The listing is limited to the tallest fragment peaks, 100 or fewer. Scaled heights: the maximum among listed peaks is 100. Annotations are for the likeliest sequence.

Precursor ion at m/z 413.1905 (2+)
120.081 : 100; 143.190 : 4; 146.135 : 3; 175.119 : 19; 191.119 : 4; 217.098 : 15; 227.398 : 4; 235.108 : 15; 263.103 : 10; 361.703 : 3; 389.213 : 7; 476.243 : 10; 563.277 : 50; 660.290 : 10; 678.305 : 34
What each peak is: y1 175.119, y3 389.213, y4 476.243, y5 563.277, y6 678.305, b2 263.103, y6-H2O 660.290, a2 235.108, imm F 120.081
Proposed peptides: {"FDSSVDR": "near certain"}
PTMs: none; Monoisotopic mass: 824.3664 Da; Precursor mass error: +0.0 ppm; Explained intensity: 88%; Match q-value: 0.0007; From protein: FK506-binding protein 1 (FPR1, P20081); Location: 43-49; Protein's organism: Saccharomyces cerevisiae; Stretches of unproven order: V5-D6

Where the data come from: Species in the dataset: Escherichia coli and Saccharomyces cerevisiae. Conditions of this sample: material: recombinant Trx-Pol32 RBM (aa 248-264) fusion protein expressed in E. coli; treatment: in vitro kinase reaction with TAP-tagged Cdc5. Digestion: trypsin. The fragmentation method was HCD, and the measurements were made on Orbitrap Exploris 480.